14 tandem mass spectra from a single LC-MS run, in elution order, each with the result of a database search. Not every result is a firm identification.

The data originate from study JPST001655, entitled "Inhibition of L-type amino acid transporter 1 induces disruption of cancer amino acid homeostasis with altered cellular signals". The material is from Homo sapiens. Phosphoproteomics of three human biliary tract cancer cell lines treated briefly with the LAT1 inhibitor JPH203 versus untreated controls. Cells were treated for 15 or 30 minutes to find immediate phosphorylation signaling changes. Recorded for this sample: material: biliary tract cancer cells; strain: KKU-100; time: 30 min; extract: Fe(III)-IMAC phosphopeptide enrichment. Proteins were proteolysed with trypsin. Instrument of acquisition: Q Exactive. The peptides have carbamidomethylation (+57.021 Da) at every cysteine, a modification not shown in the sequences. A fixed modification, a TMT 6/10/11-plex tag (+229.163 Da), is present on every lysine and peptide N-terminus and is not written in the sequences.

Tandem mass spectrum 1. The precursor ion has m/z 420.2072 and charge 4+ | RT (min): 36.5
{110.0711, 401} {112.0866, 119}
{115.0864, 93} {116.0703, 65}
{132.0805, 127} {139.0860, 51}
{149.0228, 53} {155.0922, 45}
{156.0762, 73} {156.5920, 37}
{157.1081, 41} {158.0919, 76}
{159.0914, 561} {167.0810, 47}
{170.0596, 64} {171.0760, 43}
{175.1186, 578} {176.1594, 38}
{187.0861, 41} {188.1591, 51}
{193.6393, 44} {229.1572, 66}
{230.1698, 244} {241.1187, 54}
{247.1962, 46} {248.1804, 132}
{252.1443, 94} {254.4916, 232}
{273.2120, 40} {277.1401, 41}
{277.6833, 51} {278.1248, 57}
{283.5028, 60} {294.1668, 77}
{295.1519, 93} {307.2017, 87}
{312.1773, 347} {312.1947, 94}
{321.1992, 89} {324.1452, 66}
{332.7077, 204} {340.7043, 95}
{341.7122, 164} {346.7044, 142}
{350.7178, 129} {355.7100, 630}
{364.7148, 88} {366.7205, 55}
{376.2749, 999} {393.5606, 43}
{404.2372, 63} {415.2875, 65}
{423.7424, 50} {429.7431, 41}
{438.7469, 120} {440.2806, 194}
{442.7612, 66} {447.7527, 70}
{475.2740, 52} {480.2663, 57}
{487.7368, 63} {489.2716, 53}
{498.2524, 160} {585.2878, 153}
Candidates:
1. ARPSS[Phospho]PSTSWHR (fair)
2. ARPS[Phospho]SPSTSWHR (speculative)
Protein: MAP7 domain-containing protein 1 (MAP7D1, Q3KQU3)
Explained peaks (top candidate):
imm. H	110.0711
imm. R-NH3	112.0866
y2++	156.5920
y1-H2O	157.1081
y1-NH3	158.0919
imm. W	159.0914
y1	175.1186
b2++	229.1572
cleaved tag	230.1698
y3-NH3++	241.1187
a1	273.2120
b3++	277.6833
y2-H2O	294.1668
y2-NH3	295.1519
y2	312.1773
b4-H2O++	312.1947
b4++	321.1992
int. WH	324.1452
b5-H3PO4++	355.7100
b6-H3PO4++	404.2372
b2-NH3	440.2806
b7-H3PO4++	447.7527
b7-H2O++	487.7368
y3	498.2524
y4	585.2878

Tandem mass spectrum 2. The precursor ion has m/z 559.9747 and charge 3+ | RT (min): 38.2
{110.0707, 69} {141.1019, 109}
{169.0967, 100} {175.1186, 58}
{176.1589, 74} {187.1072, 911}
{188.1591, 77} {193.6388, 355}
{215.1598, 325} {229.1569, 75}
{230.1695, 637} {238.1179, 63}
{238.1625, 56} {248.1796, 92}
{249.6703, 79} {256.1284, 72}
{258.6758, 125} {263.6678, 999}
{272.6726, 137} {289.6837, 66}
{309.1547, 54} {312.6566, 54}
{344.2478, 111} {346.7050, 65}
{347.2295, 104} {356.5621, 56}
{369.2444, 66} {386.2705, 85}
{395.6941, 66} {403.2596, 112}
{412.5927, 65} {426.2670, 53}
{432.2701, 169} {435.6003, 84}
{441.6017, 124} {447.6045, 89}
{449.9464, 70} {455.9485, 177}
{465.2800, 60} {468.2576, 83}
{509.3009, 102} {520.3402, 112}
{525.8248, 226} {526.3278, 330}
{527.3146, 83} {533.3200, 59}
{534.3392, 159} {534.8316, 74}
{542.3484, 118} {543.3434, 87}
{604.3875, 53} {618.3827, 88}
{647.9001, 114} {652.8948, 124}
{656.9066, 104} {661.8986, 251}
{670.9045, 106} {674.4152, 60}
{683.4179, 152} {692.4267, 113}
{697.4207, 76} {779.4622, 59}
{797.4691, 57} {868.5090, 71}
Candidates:
1. RAS[Phospho]PSKPASAPA (good)
Modified residues: phosphorylation on S3
Matched intensity: 51%
Protein: Microtubule-associated protein 4 (MAP4, P27816)
Residues the ladder does not order: P4-A10, P11-A12
Explained peaks:
y2-H2O	169.0967
y2	187.1072
b1++	193.6388
b2++	229.1569
cleaved tag	230.1695
int. PAS-H2O	238.1179
int. PAS	256.1284
b3-H3PO4++	263.6678
b3++	312.6566
b1	386.2705
b5-H2O++	395.6941
b3-H3PO4	526.3278
parent-H3PO4+++	527.3146
b6-H3PO4++	534.3392
int. PSK	542.3484
b8-H3PO4++	618.3827
b9-H3PO4++	661.8986
b10-H3PO4++	697.4207
int. PSKPAS	797.4691

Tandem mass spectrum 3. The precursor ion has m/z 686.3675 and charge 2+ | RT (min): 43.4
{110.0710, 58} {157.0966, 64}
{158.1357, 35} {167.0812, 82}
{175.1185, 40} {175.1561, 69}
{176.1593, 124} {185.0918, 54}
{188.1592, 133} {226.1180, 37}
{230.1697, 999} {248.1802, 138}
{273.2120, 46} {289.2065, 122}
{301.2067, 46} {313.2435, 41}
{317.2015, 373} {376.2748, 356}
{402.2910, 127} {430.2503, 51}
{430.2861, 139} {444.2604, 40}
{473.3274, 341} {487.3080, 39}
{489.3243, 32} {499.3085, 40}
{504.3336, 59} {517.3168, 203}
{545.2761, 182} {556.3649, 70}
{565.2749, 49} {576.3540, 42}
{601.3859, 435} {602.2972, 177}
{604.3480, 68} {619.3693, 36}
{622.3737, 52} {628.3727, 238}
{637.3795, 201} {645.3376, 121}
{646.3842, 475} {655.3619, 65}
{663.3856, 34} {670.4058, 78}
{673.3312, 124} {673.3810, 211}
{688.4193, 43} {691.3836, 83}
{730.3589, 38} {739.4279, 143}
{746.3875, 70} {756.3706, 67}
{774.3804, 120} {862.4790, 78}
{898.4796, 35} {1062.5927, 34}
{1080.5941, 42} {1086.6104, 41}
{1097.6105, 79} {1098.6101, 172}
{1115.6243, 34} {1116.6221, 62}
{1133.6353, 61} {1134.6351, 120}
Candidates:
1. SISSS[Phospho]PQK (good)
2. SISS[Phospho]SPQK (speculative)
Modified residues: phosphorylation on S5
Matched intensity: 43%
Protein: Ubiquitin-associated protein 2-like (UBAP2L, Q14157)
Residues the ladder does not order: none
Explained peaks (top candidate):
cleaved tag	230.1697
a1	289.2065
b1	317.2015
y1	376.2748
a2	402.2910
b2	430.2861
y2-NH3	487.3080
a3	489.3243
b3-H2O	499.3085
y2	504.3336
b3	517.3168
a4	576.3540
y3	601.3859
b4	604.3480
parent-H3PO4++	637.3795
y4-H3PO4	670.4058
b7-H3PO4	898.4796

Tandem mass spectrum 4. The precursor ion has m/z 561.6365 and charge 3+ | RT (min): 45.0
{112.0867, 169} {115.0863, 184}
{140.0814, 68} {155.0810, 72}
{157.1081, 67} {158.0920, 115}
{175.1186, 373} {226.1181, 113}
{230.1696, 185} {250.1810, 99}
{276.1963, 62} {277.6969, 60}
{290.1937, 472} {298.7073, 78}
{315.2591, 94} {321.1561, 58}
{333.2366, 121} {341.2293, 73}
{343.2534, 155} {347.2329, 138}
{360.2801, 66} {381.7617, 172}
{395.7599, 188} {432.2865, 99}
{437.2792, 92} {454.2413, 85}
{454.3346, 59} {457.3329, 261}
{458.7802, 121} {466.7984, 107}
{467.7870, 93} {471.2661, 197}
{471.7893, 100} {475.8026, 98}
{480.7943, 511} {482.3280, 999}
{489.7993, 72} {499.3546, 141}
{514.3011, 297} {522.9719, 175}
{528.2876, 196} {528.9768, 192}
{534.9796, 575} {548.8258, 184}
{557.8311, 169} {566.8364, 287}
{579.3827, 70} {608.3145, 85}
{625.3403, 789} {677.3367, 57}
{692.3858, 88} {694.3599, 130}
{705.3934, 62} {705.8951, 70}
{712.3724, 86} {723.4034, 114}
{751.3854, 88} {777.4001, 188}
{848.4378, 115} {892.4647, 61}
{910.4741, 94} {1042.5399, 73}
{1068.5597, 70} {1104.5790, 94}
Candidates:
1. LRPPPT[Phospho]SPGPQAR (fair)
2. LRPPPTS[Phospho]PGPQAR (speculative)
Protein: TSC22 domain family protein 4 (TSC22D4, Q9Y3Q8)
Explained peaks (top candidate):
imm. R-NH3	112.0867
int. PG	155.0810
y1-H2O	157.1081
y1-NH3	158.0920
y1	175.1186
int. PQ	226.1181
cleaved tag	230.1696
b2++	250.1810
b3-NH3++	290.1937
b3++	298.7073
a1	315.2591
b1	343.2534
b4++	347.2329
b5++	395.7599
b6-H3PO4++	437.2792
y4-NH3	454.2413
y4	471.2661
b7-H3PO4++	480.7943
b2-NH3	482.3280
b2	499.3546
y5	528.2876
parent-H3PO4+++	528.9768
b9-H3PO4++	557.8311
b3-NH3	579.3827
y6-NH3	608.3145
y6	625.3403
y7-H2O	694.3599
y7	712.3724
y9-H3PO4	892.4647

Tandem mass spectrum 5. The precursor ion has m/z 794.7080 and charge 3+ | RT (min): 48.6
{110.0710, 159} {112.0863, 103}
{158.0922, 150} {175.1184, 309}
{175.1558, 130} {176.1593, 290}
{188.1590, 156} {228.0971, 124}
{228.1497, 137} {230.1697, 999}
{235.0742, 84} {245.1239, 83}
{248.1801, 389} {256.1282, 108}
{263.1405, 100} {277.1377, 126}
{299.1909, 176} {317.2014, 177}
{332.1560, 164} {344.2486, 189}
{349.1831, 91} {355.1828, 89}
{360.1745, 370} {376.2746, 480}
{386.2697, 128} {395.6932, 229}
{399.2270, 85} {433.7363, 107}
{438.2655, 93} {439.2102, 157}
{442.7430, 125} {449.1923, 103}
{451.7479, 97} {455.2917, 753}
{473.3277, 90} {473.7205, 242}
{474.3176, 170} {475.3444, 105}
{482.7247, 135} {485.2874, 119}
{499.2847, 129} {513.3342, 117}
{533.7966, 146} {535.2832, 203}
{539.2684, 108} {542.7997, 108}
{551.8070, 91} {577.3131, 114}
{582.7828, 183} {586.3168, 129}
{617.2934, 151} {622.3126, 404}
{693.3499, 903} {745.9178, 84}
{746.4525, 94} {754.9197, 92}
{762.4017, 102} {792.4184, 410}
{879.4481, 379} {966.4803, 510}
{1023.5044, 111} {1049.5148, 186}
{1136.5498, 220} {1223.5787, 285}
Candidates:
1. RS[Phospho]PSASSLSSM[Oxidation]SSVASSVSSR (firm)
Modified residues: phosphorylation on S2 and oxidation on M11
Matched intensity: 64%
Protein: CAP-Gly domain-containing linker protein 1 (CLIP1, P30622)
Residues the ladder does not order: P3-M11, S17-V18
Explained peaks:
imm. R-NH3	112.0863
y1-NH3	158.0922
y1	175.1184
b2-H3PO4++	228.1497
cleaved tag	230.1697
int. SM[Oxidation]	235.0742
y2-NH3	245.1239
int. PSA	256.1282
b2++	277.1377
y3-NH3	332.1560
y3	349.1831
b4-H2O++	360.1745
b1	386.2697
b5-H2O++	395.6932
b6-H3PO4++	399.2270
b6-H2O++	439.2102
b7-H3PO4++	442.7430
b2-H3PO4	455.2917
b7-H2O++	482.7247
b8-H3PO4++	499.2847
y5	535.2832
b8-H2O++	539.2684
b9-H3PO4++	542.7997
b9-H2O++	582.7828
b10-H3PO4++	586.3168
y6	622.3126
y7	693.3499
y8	792.4184
y9	879.4481
y10	966.4803
y11-CH4SO	1049.5148
y12-CH4SO	1136.5498
y13-CH4SO	1223.5787

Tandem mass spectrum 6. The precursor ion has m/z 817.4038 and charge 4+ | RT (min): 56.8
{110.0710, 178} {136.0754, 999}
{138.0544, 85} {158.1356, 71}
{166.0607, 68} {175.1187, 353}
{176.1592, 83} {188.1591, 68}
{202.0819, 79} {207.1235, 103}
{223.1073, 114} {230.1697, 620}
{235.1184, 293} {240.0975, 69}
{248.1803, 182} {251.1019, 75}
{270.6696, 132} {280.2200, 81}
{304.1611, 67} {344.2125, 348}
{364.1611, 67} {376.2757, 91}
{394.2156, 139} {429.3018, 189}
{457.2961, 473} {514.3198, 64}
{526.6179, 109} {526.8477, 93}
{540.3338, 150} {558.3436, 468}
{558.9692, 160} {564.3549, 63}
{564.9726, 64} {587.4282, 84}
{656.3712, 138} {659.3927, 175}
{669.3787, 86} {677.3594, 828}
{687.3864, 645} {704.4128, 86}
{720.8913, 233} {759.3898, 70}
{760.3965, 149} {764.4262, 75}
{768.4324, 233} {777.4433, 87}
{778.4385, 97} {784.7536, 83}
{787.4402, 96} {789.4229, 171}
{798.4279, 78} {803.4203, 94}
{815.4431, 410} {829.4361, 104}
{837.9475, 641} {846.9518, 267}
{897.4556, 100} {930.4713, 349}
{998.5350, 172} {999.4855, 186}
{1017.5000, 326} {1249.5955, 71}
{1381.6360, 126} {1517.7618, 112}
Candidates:
1. NLTEQNSYSNIPHEGKHT[Phospho]PLYER at M+1 (firm)
Modified residues: phosphorylation on T18
Matched intensity: 68%
Residues the ladder does not order: N6-H17, P19-Y21
Explained peaks:
imm. H	110.0710
imm. Y	136.0754
y1	175.1187
int. NS	202.0819
int. PH-CO	207.1235
int. SY-CO	223.1073
cleaved tag	230.1697
int. PH	235.1184
int. SY	251.1019
y2	304.1611
b1	344.2125
int. PHE	364.1611
a2	429.3018
b2	457.2961
b3-H2O	540.3338
b3	558.3436
y9-H3PO4++	656.3712
a4	659.3927
b4-H2O	669.3787
y5	677.3594
b4	687.3864
y10-H3PO4++	720.8913
y6-H3PO4	760.3965
int. PHEGK	778.4385
y11-H3PO4++	789.4229
b17+++	803.4203
b5	815.4431
y12-H3PO4++	837.9475
y7-H3PO4	897.4556
b7-NH3	999.4855
b9-NH3	1249.5955

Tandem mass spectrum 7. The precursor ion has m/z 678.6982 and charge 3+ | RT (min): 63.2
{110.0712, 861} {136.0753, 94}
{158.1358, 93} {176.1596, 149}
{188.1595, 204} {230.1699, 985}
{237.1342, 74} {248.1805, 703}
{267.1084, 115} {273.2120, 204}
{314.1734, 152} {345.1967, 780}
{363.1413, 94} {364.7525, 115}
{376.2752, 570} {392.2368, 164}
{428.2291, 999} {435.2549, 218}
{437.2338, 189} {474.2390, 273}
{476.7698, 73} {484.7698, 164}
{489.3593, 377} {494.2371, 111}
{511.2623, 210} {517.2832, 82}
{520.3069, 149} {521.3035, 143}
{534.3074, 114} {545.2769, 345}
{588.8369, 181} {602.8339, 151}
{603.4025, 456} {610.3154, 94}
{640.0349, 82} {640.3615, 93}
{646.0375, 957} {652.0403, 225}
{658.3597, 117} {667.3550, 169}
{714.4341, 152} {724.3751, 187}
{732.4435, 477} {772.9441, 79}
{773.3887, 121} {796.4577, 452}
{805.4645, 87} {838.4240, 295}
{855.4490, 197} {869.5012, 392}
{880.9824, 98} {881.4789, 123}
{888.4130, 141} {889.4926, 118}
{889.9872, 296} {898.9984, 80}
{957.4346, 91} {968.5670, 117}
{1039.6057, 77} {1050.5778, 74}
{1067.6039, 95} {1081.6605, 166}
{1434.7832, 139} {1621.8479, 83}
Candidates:
1. N[Deamidated]GS[Phospho]RLDIVHENLK (good)
Modified residues: deamidation on N1 and phosphorylation on S3
Matched intensity: 61%
Protein: Cyclin-dependent kinase 17 (CDK17, Q00537)
Residues the ladder does not order: G2-D6
Explained peaks:
imm. H	110.0712
cleaved tag	230.1699
int. VH	237.1342
int. HE	267.1084
b4-H3PO4++	314.1734
b1	345.1967
y1	376.2752
b6-H3PO4++	428.2291
y5++	435.2549
b7-H3PO4++	484.7698
y2	489.3593
int. HENL	494.2371
b8-H3PO4++	534.3074
b9-H3PO4++	602.8339
y3	603.4025
parent-H3PO4+++	646.0375
b10-H3PO4++	667.3550
y4-H2O	714.4341
b11-H3PO4++	724.3751
y4	732.4435
y12-H3PO4++	796.4577
b6-H3PO4	855.4490
y5	869.5012
y6	968.5670
b8-H3PO4	1067.6039
y7	1081.6605

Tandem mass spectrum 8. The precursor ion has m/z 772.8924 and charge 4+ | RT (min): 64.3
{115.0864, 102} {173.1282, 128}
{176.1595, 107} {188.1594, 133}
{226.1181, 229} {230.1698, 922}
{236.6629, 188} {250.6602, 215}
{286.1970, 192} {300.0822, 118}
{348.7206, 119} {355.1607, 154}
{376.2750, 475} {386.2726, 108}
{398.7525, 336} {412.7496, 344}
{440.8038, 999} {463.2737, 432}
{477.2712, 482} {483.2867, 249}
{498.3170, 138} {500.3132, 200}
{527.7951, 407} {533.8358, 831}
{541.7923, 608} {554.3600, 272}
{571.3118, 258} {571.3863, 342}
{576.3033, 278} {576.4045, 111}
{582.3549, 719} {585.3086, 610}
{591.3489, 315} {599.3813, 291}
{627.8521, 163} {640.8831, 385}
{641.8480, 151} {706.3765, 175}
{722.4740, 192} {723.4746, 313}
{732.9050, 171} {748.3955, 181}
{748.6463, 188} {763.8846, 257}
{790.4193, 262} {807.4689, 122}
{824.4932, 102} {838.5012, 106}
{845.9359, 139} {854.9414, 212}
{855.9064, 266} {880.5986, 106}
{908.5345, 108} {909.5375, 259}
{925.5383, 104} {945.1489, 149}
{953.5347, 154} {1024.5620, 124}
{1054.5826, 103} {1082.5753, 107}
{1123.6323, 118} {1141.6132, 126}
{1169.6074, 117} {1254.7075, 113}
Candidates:
1. RNSAAPVENCTPLSSVSRPLQMNETT (tentative)
Explained peaks:
cleaved tag	230.1698
b2++	250.6602
b1	386.2726
b7++	463.2737
b2-NH3	483.2867
b2	500.3132
b8++	527.7951
b9-NH3++	576.3033
b12++	763.8846
b14-H2O++	854.9414
b7	925.5383
b8	1054.5826

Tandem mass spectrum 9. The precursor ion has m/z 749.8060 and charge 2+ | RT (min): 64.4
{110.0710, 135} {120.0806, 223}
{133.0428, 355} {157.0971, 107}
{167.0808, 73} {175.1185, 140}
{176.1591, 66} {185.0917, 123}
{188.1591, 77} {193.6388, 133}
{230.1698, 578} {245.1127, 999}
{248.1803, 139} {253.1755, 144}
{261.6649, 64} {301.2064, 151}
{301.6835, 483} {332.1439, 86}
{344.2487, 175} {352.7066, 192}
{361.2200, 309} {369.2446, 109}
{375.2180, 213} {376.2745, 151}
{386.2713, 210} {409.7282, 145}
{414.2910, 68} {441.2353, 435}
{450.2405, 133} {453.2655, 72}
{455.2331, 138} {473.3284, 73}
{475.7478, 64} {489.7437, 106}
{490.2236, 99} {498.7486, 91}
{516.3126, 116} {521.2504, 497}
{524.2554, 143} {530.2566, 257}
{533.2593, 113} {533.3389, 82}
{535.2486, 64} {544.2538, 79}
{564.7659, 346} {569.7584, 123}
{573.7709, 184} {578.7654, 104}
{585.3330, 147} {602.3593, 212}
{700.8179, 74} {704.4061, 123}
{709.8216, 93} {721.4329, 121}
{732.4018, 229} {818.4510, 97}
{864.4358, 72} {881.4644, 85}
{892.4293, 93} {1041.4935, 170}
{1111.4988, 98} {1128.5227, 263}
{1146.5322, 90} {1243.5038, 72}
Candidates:
1. RFS[Phospho]FCCSPE (firm)
Modified residues: phosphorylation on S3
Matched intensity: 31%
Protein: Sequestosome-1 (SQSTM1, Q13501)
Residues the ladder does not order: S3-C6, P8-E9
Explained peaks:
imm. F	120.0806
imm. C(cam)	133.0428
cleaved tag	230.1698
y2	245.1127
y3	332.1439
b4-H3PO4++	375.2180
b1	386.2713
b5-H3PO4++	455.2331
b2-NH3	516.3126
b2	533.3389
b6-H3PO4++	535.2486
b7-H3PO4++	578.7654
b3-H3PO4	602.3593
parent-H3PO4++	700.8179

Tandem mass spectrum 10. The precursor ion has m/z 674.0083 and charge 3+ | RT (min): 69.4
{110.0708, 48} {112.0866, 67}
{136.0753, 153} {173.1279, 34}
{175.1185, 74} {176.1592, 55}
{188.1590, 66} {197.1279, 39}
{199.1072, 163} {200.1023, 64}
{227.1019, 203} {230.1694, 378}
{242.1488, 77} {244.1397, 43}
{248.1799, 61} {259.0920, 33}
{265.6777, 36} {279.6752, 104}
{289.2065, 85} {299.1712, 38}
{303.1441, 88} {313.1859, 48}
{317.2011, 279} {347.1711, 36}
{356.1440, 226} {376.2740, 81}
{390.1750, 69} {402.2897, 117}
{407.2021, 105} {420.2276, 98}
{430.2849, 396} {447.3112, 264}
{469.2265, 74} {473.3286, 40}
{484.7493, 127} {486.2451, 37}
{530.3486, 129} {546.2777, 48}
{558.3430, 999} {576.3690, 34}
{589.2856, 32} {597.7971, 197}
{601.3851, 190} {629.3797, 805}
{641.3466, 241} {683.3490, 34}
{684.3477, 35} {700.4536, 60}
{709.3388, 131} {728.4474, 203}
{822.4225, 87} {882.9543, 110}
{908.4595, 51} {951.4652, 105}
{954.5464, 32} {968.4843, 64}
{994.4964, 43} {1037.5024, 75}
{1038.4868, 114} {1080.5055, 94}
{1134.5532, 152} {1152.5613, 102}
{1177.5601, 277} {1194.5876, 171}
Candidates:
1. SLQAVPEEIYRYS[Phospho]R (firm)
Modified residues: phosphorylation on S13
Matched intensity: 70%
Protein: Protein scribble homolog (SCRIB, Q14160)
Residues the ladder does not order: P6-E7, E8-S13
Explained peaks:
imm. R-NH3	112.0866
imm. Y	136.0753
y1	175.1185
int. VP	197.1279
int. PE-CO	199.1072
int. QA	200.1023
int. PE	227.1019
cleaved tag	230.1694
int. LQ	242.1488
y2-H3PO4	244.1397
int. EE	259.0920
a1	289.2065
int. QAV	299.1712
int. LQA	313.1859
b1	317.2011
int. PEE	356.1440
a2	402.2897
y3-H3PO4	407.2021
y6-H3PO4++	420.2276
b2	430.2849
int. PEEI	469.2265
y7-H3PO4++	484.7493
a3	530.3486
b3	558.3430
y9-H3PO4++	597.7971
a4	601.3851
b4	629.3797
parent-H3PO4+++	641.3466
a5	700.4536
b5	728.4474
b7	954.5464
y7-H3PO4	968.4843
y9-H3PO4	1194.5876

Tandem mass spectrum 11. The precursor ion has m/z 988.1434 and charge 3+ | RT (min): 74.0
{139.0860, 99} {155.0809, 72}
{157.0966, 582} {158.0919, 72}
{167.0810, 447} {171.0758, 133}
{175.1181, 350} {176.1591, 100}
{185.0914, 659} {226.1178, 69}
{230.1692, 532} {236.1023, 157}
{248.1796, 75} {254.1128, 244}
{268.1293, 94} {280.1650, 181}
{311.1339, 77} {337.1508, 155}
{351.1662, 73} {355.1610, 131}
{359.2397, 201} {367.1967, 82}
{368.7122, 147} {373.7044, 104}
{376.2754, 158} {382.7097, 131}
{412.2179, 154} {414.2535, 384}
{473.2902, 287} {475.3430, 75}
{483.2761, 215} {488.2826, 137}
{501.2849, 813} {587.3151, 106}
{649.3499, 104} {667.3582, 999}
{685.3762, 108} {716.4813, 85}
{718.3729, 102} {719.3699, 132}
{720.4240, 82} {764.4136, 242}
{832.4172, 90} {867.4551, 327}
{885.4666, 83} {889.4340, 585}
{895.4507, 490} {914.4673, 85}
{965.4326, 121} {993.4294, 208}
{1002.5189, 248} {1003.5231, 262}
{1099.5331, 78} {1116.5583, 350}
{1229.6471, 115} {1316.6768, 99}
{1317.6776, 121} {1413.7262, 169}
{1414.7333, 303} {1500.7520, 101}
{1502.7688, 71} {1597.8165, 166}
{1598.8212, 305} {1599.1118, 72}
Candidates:
1. PSSPS[Phospho]PMPSSTPSPSLNLGNTEEAIR (firm)
Modified residues: phosphorylation on S5
Matched intensity: 71%
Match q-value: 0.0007
Protein: Caveolae-associated protein 2 (CAVIN2, O95810)
Residues the ladder does not order: P1-S2, P4-S5, P6-M7, P8-T11, T21-E22, A24-I25
Explained peaks:
int. SP-CO	157.0966
y1-NH3	158.0919
int. SP-H2O	167.0810
y1	175.1181
int. SP	185.0914
cleaved tag	230.1692
y3	359.2397
int. PSLN	412.2179
b2	414.2535
a3	473.2902
b3-H2O	483.2761
y4	488.2826
b3	501.2849
b5-H3PO4	667.3582
y6	718.3729
b6-H3PO4	764.4136
y7	832.4172
y8	889.4340
b7-H3PO4	895.4507
a7	965.4326
b7	993.4294
y9	1002.5189
y9 M+1	1003.5231
y21++	1099.5331
y10	1116.5583
y11	1229.6471
y12	1316.6768
y12 M+1	1317.6776
y13	1413.7262
y14	1500.7520
y15	1597.8165
y15 M+1	1598.8212

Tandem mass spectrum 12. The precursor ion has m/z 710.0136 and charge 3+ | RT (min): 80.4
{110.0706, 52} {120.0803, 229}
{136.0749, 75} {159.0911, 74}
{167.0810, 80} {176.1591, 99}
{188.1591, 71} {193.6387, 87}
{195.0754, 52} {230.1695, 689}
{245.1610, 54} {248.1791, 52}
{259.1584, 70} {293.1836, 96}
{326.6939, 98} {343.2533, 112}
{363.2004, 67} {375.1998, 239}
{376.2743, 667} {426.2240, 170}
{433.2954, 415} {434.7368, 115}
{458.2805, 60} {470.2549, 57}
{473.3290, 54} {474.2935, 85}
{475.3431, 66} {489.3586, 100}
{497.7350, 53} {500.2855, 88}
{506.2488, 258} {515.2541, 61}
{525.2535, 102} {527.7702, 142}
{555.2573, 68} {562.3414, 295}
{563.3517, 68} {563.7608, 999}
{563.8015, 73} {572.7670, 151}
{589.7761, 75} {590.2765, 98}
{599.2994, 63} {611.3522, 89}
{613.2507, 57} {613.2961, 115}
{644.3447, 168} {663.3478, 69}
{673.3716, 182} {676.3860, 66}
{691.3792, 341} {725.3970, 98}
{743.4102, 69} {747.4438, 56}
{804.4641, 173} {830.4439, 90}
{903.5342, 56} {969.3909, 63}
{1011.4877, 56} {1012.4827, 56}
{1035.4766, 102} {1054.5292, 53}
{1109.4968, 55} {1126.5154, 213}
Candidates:
1. RMYS[Phospho]FDDVLEEGK at M+1 (good)
Modified residues: phosphorylation on S4
Matched intensity: 60%
Protein: LIM domain only protein 7 (LMO7, Q8WWI1)
Residues the ladder does not order: Y3-D7
Explained peaks:
imm. F	120.0803
imm. Y	136.0749
b1++	193.6387
cleaved tag	230.1695
b2++	259.1584
b4-H3PO4++	375.1998
y1	376.2743
y2	433.2954
b2-NH3	500.2855
b6-H3PO4++	506.2488
y3	562.3414
b7-H3PO4++	563.7608
b8-H3PO4++	613.2961
b3-NH3	663.3478
y4-H2O	673.3716
y4	691.3792
y5	804.4641
y6	903.5342
b6-H3PO4	1011.4877
b6-H3PO4 M+1	1012.4827
b7-H3PO4	1126.5154

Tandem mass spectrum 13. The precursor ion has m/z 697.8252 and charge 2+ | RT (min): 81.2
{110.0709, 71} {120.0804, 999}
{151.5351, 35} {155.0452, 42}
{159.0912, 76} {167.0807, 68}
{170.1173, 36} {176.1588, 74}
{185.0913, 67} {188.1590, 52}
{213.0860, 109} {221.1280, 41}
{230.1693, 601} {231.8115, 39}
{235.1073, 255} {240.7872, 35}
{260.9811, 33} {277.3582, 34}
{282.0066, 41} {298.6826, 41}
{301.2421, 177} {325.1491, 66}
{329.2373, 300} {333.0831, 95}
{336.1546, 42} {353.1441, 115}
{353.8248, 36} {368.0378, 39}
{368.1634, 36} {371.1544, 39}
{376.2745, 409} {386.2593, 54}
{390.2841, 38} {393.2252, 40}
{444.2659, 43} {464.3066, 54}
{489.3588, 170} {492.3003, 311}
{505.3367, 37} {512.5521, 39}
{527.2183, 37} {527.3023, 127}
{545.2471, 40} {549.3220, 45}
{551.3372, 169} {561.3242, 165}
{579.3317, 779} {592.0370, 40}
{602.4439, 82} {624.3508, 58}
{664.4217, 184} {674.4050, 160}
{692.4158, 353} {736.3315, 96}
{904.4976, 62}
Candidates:
1. VYSLPDGTFS[Phospho] (fair)
2. VYSLPDGT[Phospho]FS (speculative)
Protein: Eukaryotic translation initiation factor 3 subunit D (EIF3D, O15371)
Explained peaks (top candidate):
imm. F	120.0804
int. PD-CO	185.0913
int. PD	213.0860
cleaved tag	230.1693
y2-H3PO4	235.1073
a1	301.2421
b1	329.2373
y2	333.0831
y3-H3PO4	336.1546
int. PDGT	371.1544
a2	464.3066
b2	492.3003
a3	551.3372
b3-H2O	561.3242
b3	579.3317
a4	664.4217
b4-H2O	674.4050
b4	692.4158
b6	904.4976

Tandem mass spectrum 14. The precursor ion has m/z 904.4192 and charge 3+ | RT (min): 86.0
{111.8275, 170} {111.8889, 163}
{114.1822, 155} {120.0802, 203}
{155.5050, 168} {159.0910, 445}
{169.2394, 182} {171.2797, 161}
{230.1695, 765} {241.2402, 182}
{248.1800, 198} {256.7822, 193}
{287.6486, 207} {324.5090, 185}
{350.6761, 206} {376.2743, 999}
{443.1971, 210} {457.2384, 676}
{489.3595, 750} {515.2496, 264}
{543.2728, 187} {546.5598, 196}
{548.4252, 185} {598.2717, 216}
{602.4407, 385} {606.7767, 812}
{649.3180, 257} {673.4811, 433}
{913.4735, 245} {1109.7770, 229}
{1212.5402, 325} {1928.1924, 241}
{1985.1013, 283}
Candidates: unassigned